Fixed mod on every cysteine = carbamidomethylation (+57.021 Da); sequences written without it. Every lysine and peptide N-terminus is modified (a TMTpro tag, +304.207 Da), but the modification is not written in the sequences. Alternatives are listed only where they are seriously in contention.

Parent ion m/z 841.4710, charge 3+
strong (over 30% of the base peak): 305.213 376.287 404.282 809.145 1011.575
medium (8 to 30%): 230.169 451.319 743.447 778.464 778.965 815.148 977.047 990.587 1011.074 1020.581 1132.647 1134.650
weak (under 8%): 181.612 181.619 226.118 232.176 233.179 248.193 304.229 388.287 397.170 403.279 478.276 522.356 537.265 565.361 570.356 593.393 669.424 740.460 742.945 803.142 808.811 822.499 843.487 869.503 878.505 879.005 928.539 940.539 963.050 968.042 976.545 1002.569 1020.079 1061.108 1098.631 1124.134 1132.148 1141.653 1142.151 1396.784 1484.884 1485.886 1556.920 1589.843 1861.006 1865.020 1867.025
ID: VPS[+79.9663]VAEAPQLRPAGTAAAK
Conf.: 99%
Alternative assignments: -
Molecular formula: C96[13C]14H187N26[15N]4O34P; Error: -0.1 ppm; Cleavages seen: 9 of 18; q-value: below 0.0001; Protein: KN motif and ankyrin repeat domain-containing protein 2 (KANK2, Q63ZY3); Location: 538-556; Taxon: Homo sapiens; Order not fixed by the main ion series: P2-V4, A5-E6, P8-R11, P12-A13, G14-A16
Peak identities: 226.118 int(PAG) | 305.213 whole tag | 376.287 a1 | 404.282 b1 | 451.319 y1 | 522.356 y2 | 570.356 b3-H3PO4 | 593.393 y3 | 669.424 b4-H3PO4 | 740.460 b5-H3PO4 | 742.945 y12++ | 743.447 y12++ isotope | 778.464 y13++ | 778.965 y13++ isotope | 808.811 prec-H3PO4+++ | 822.499 y6 | 869.503 b6-H3PO4 | 878.505 y15++ | 940.539 b7-H3PO4 | 990.587 y8 | 1011.074 y18-H3PO4++ | 1484.884 y12 | 1485.886 y12 isotope

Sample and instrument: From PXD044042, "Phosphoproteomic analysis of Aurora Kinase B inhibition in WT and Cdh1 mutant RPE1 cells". The material is from Homo sapiens. Recorded for this sample: strain: RPE1; material: cells; tmt mix: wild type and Cdh1 mutant, barasertib and untreated. Protease for the digest: trypsin. These are HCD spectra acquired on Orbitrap Eclipse.